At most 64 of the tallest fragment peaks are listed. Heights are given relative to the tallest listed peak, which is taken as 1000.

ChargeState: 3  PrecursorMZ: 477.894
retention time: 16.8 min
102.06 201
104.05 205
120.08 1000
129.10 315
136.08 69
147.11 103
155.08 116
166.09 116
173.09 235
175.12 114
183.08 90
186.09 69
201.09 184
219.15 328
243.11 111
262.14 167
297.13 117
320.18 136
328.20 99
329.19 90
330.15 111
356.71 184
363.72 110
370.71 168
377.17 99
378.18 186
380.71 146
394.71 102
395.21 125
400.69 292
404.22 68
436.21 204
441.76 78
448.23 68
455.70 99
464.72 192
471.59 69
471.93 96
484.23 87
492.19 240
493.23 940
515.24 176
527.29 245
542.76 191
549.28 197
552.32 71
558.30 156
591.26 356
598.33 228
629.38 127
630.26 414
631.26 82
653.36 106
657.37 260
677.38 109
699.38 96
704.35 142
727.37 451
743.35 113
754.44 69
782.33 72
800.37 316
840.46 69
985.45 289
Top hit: EAFVGGAGIDHC(+71.04)GK - 75%
Fragment assignments:
| m/z | ion |
|---|---|
| 120.08 | imm F |
| 493.23 | y10(2+) |
| 630.26 | y5 |
| 800.37 | y7 |
| 129.10 | y1-H2O |
| 400.69 | y7(2+) |
| 985.45 | y10 |
| 173.09 | a2 |
| 436.21 | y8(2+) |
| 102.06 | a1 |
| 464.72 | y9(2+) |
| 542.76 | y11(2+) |
| 378.18 | y3 |
| 201.09 | b2 |
| 515.24 | y4 |
| 743.35 | y6 |
| 330.15 | b3-H2O |
| 243.11 | internal GGAG |
| 147.11 | y1 |
| 183.08 | b2-H2O |
| 484.23 | y10-H2O(2+) |
| 186.09 | internal GGA |

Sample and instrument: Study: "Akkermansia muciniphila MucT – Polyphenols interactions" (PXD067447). The sample is from Akkermansia muciniphila ATCC BAA-835. Sample details: strain: MucT (ATCC BAA-835); material: cells; medium: basal medium; treatment: vehicle control; time: 21 h. Proteolysis was carried out with trypsin. The spectra come from Orbitrap Exploris 480, and fragmentation was by HCD.